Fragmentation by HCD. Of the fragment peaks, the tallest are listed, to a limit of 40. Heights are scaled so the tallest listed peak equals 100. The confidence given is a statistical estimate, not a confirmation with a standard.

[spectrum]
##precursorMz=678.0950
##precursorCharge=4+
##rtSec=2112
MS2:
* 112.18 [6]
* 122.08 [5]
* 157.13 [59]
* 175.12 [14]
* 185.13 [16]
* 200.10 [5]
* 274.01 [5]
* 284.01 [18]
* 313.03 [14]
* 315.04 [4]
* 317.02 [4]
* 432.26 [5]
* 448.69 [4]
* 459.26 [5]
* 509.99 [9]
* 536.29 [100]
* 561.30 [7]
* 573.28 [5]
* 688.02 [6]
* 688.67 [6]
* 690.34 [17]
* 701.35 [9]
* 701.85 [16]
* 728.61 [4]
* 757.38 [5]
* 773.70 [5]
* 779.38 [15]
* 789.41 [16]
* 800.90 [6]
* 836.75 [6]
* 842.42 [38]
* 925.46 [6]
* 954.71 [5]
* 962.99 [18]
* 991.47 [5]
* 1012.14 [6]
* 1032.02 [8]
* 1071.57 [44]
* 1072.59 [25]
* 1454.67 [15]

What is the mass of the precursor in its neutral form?
2708.351 Da. Working: subtract the proton mass 1.00728 from the m/z, then multiply by 4.

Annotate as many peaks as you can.
175.12: y1, 432.26: y3, 561.30: y4, 690.34: y5, 789.41: y6, 459.26: y7^2+, 1071.57: y9, 536.29: y9^2+, 701.35: y12^2+, 800.90: y14^2+, 962.99: y18^2+, 688.02: y19^3+, 185.13: b2, 842.42: b8, 157.13: a2, 200.10: internal AQ

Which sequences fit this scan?
AITAQYHGGPLAQTNDPGKVEEKER, probability 0.99

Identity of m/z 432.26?
You are looking at y3 at m/z 432.26, which corresponds to the last 3 residues (KER), charge 1+.

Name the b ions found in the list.
b2 and b8.

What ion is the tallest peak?
That peak, m/z 536.29, is y9^2+: the last 9 residues (PGKVEEKER), charge 2+.

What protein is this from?
Leucine-rich repeat and transmembrane domain-containing protein 1 (LRTM1, Q9HBL6), residues 315 to 339.